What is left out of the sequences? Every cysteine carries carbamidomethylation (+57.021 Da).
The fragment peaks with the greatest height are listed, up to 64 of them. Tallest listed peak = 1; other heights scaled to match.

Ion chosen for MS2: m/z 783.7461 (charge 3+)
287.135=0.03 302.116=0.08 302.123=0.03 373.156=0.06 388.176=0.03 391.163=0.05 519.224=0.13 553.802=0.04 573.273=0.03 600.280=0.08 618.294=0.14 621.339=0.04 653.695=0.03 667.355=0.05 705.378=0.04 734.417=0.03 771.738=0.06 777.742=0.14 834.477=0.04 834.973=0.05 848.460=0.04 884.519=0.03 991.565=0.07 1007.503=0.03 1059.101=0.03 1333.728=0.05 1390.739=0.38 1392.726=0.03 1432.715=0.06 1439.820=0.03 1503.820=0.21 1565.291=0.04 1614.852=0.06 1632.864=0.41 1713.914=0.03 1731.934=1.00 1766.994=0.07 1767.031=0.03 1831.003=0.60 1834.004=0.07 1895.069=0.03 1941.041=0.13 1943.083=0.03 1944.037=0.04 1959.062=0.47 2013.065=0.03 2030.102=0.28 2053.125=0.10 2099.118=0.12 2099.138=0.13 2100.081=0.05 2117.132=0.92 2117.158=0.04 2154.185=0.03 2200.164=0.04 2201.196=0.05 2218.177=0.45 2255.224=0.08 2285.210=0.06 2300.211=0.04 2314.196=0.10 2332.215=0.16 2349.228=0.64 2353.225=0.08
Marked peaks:
ion	m/z
y5	621.34
y8 +EKI	991.57
y9++ +D	553.80
y11 +LN	1333.73
y12 +G	1390.74
y13 +L	1503.82
y14 +E	1632.86
y15 +V	1731.93
y16 +V	1831.00
y17 +Q	1959.06
y18 +A	2030.10
y19 +S	2117.13
y20 +T	2218.18
b4	391.16
b5 +Q	519.22
b6 +V	618.29
y13-CH4SO	1439.82
y14-H2O	1614.85
y15-H2O	1713.91
y16-CH4SO	1766.99
y17-CH4SO	1895.07
y17-H2O	1941.04
y18-NH3	2013.07
y19-CH4SO	2053.13
y19-H2O	2099.12
y20-CH4SO	2154.19
y20-H2O	2200.16
b3-H2O	302.12
b4-H2O	373.16
b6-H2O	600.28
prec-H2O+++	777.74
prec	2349.23
internal-SAQ	287.14
Proposed peptide: MTSAQVVELGLNDEKIM[Oxidation]SLVR [high]
Mods: oxidation on M17; Chemical formula: C99H173N27O34S2; Calculated monoisotopic mass: 2348.2080 Da; Precursor error: +3.6 ppm; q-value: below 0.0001; Protein: Lipoprotein (D1632_13195, A0A3M7L8L6); Location: 87-107; Species: Chryseobacterium nematophagum; Order not shown by the fragments: L11-N12, E14-I16, M17-R21

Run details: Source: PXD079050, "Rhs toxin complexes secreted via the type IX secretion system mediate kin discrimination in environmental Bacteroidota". The sample comes from Chryseobacterium nematophagum. Proteolytic enzyme: trypsin. Acquisition was done on timsTOF HT.